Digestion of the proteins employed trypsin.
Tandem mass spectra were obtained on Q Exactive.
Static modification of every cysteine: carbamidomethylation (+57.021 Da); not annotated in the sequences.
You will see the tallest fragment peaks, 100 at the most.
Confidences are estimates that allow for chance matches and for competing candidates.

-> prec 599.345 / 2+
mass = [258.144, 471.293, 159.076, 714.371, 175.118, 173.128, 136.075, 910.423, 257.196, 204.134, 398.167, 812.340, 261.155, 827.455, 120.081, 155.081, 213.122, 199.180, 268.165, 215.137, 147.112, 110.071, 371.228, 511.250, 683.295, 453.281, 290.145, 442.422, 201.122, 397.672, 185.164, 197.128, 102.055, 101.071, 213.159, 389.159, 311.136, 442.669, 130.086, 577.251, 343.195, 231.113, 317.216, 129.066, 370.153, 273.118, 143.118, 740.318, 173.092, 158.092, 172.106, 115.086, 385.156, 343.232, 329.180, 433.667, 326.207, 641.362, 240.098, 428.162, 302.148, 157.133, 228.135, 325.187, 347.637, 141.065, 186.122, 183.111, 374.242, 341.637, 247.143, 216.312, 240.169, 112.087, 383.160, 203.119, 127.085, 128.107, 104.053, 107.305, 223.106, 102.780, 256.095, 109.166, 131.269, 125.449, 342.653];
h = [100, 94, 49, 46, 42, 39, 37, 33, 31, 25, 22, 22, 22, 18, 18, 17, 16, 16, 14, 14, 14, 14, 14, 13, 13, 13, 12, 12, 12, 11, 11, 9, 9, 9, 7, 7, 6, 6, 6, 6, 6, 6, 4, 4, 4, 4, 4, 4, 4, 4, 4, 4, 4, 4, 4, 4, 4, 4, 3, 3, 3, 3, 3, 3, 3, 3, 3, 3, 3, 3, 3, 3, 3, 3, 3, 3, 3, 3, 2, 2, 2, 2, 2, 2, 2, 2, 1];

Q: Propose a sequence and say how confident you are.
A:
1. SAVLIGGEPGIGK - 99%

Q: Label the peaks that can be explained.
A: 147.112 y1 +K, 204.134 y2 +G, 317.216 y3 +I, 374.242 y4 +G, 471.293 y5 +P, 329.180 y7 2+ +GE, 714.371 y8 +G, 827.455 y9 +I, 159.076 b2 +SA, 258.144 b3 +V, 371.228 b4 +L, 130.086 y1-NH3, 186.122 y2-H2O, 141.065 b2-H2O, 343.232 a4, 228.135 IGG internal, 268.165 PGI internal, 325.187 PGIG internal, 102.055 imm. E

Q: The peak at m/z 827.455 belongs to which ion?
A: Peak at m/z 827.455, assigned y9: the last 9 residues (IGGEPGIGK), charge 1+.

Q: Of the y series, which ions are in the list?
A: y1, y2, y3, y4, y5, y7, y8 and y9.

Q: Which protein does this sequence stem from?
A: DNA repair protein RadA (radA, A0AA87TFH8, Treponema medium), residues 97 to 109; number of other genes with the same peptide: 1.

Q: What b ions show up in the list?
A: b2, b3 and b4.